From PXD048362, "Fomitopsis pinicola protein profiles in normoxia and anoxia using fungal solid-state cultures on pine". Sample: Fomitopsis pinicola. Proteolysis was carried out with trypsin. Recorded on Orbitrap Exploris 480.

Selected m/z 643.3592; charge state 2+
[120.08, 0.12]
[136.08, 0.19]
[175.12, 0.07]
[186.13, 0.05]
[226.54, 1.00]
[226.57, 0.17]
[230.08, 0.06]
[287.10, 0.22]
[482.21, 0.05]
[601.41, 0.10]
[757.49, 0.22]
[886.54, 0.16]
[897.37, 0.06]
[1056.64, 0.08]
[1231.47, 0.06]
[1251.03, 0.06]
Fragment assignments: y1 +R at 175.12 | y5 at 601.41 | y7 +GV at 757.49 | y8 +E at 886.54 | y10 +GL at 1056.64 | b2 +DN at 230.08 | b3 +G at 287.10
Peptide matches:
  DNGLEGVVTIIR (prob. 99%)
Mods: none | Chemical formula: C55H96N16O19 | Monoisotopic mass: 1284.7038 Da | Precursor error: +0.1 ppm | Share of listed intensity explained: 34% | Backbone bonds with an ion: 6 of 11 | Source protein: type I protein arginine methyltransferase (FOMPIDRAFT_1023851, S8FFP8) | Stretches of unproven order: D1-N2, G6-V7, V8-I11